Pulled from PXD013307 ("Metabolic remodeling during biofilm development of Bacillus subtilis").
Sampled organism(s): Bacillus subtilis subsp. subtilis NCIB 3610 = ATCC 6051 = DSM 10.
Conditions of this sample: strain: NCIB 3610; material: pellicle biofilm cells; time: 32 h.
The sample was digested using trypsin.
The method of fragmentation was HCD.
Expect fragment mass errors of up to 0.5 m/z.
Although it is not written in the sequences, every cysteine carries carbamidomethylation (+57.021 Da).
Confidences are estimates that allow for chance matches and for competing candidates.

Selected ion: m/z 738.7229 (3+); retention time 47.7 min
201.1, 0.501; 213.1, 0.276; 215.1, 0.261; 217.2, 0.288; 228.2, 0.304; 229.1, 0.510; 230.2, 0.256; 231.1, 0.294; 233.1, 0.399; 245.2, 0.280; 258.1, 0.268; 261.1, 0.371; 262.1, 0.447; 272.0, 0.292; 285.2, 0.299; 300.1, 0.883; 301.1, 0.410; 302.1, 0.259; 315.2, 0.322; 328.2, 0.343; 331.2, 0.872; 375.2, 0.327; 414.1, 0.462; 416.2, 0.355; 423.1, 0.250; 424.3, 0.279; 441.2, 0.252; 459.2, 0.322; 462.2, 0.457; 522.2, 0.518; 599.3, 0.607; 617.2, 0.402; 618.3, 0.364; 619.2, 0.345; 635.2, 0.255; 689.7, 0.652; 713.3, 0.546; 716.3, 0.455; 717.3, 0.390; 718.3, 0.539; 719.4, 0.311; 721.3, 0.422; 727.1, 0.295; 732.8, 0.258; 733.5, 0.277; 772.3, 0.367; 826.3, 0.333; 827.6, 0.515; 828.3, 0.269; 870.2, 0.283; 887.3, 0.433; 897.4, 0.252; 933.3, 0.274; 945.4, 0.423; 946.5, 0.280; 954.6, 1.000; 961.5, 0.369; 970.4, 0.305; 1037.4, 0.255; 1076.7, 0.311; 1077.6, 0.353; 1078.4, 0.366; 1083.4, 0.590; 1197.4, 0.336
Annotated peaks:
y2	262.1
y3	375.2
y4	462.2
y5	599.3
y6	713.3
y7	826.3
y8	897.4
y9	954.6
y10	1083.4
y15++	828.3
y18++	970.4
b8++	459.2
y2-NH3	245.2
b2-H2O	258.1
b3-H2O	315.2
precursor-H2O+++	732.8
Peptide candidates:
1. FKGNIELDTLEGALNHSISR: confident
Modifications: none; Chemical formula: C96H156N28O32; Error: +1.3 ppm; Share of listed intensity explained: 27%; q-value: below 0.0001; Protein: Plipastatin synthase subunit A (ppsA, P39845); Residues: 36-55; Organism: Bacillus subtilis; Measured neutral mass: 2213.147 Da